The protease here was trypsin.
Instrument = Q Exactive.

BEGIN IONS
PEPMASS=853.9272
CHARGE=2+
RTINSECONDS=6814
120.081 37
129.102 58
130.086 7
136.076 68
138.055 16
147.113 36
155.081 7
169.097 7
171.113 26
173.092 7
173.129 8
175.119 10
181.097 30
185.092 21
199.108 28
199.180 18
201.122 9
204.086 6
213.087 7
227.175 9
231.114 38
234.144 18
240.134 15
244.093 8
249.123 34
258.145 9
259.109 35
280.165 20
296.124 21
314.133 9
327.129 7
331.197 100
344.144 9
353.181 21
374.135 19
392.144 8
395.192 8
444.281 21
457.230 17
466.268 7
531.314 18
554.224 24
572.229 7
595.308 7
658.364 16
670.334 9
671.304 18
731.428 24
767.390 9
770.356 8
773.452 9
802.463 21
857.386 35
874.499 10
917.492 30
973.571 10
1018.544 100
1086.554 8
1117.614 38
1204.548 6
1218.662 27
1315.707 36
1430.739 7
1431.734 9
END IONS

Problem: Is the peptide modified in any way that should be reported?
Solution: No modifications to list.

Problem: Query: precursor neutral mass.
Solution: Mass (neutral) 1705.840 Da, computed as (m/z − 1.00728) × 2.

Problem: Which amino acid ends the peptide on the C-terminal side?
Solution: Lysine (K)

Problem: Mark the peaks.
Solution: 147.113 (y1 +K); 234.144 (y2 +S); 331.197 (y3 +P); 444.281 (y4 +L); 531.314 (y5 +S); 731.428 (y7 +SL); 802.463 (y8 +A); 917.492 (y9 +D); 1018.544 (y10 +T); 1117.614 (y11 +V); 1218.662 (y12 +T); 1315.707 (y13 +P); 658.364 (y13(2+)); 1430.739 (y14 +D); 392.144 (b3 +EFD); 129.102 (y1-H2O); 130.086 (y1-NH3); 259.109 (b2-H2O); 374.135 (b3-H2O); 572.229 (b5-H2O); 671.304 (b6-H2O); 249.123 (a2); 171.113 (int PT-CO); 173.129 (int TV-CO); 181.097 (int PT-H2O); 185.092 (int PS); 199.108 (int PT); 201.122 (int TV); 213.087 (int DP); 296.124 (int DPT-H2O); 314.133 (int DPT); 120.081 (Imm-F); 1431.734 (y14+i)

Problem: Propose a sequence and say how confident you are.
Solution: EFDPTVTDASLSLPSK
ID confidence: 99%

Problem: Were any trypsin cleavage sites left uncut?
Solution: No, none.

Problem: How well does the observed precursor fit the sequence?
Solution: m/z calculated: 853.9278. Resulting error: -0.7 ppm.

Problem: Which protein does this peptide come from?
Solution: Caldesmon 1 (CALD1, F7H4L5, Macaca mulatta), residues 120 to 135; number of other genes with the same peptide: 1.